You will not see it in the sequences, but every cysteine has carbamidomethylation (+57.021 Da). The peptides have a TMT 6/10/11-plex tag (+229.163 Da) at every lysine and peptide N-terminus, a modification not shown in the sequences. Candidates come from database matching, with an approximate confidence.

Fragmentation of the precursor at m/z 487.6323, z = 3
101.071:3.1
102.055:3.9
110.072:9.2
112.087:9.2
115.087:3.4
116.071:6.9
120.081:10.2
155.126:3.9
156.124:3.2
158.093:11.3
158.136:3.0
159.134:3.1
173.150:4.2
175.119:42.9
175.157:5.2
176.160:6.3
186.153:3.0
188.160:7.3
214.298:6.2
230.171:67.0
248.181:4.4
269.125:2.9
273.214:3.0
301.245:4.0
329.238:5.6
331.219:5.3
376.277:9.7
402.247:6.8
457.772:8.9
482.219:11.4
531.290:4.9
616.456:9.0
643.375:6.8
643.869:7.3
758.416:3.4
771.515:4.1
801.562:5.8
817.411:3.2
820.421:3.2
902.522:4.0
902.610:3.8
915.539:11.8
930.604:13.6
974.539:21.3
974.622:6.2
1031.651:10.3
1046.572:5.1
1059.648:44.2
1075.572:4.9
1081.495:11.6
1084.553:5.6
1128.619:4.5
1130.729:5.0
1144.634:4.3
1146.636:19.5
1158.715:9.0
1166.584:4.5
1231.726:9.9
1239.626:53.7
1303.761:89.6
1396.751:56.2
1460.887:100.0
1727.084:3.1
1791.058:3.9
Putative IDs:
1. TLKEEVQR 99%
Precursor error: -0.9 ppm
Matched intensity: 42%
From protein: Gasdermin-A (GSDMA, Q96QA5)
Position in protein: 259-266
Species: Homo sapiens
Order not fixed by the main ion series: L2-K3
Peak labels:
101.071:3.1 <imm Q>
102.055:3.9 <imm E>
110.072:9.2 <?>
112.087:9.2 <imm R-NH3>
115.087:3.4 <?>
116.071:6.9 <?>
120.081:10.2 <?>
155.126:3.9 <?>
156.124:3.2 <?>
158.093:11.3 <y1-NH3+>
158.136:3.0 <?>
159.134:3.1 <?>
173.150:4.2 <?>
175.119:42.9 <y1+>
175.157:5.2 <?>
176.160:6.3 <?>
186.153:3.0 <?>
188.160:7.3 <?>
214.298:6.2 <?>
230.171:67.0 <whole tag>
248.181:4.4 <?>
269.125:2.9 <?>
273.214:3.0 <?>
301.245:4.0 <?>
329.238:5.6 <?>
331.219:5.3 <b1+>
376.277:9.7 <?>
402.247:6.8 <y3+>
457.772:8.9 <?>
482.219:11.4 <?>
531.290:4.9 <y4+>
616.456:9.0 <?>
643.375:6.8 <?>
643.869:7.3 <?>
758.416:3.4 <?>
771.515:4.1 <?>
801.562:5.8 <b3+>
817.411:3.2 <?>
820.421:3.2 <?>
902.522:4.0 <?>
902.610:3.8 <a4+>
915.539:11.8 <?>
930.604:13.6 <b4+>
974.539:21.3 <?>
974.622:6.2 <?>
1031.651:10.3 <a5+>
1046.572:5.1 <?>
1059.648:44.2 <b5+>
1075.572:4.9 <?>
1081.495:11.6 <?>
1084.553:5.6 <?>
1128.619:4.5 <?>
1130.729:5.0 <a6+>
1144.634:4.3 <?>
1146.636:19.5 <?>
1158.715:9.0 <b6+>
1166.584:4.5 <?>
1231.726:9.9 <?>
1239.626:53.7 <?>
1303.761:89.6 <?>
1396.751:56.2 <?>
1460.887:100.0 <parent+>
1727.084:3.1 <?>
1791.058:3.9 <?>

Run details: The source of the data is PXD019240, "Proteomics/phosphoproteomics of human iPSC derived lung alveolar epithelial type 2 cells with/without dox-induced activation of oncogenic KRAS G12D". In terms of species, the sample is from Homo sapiens. Proteins were digested with trypsin. Note that the instrument was Q Exactive HF-X. Fragment m/z values are singly charged equivalents where a charge could be assigned, and as recorded otherwise.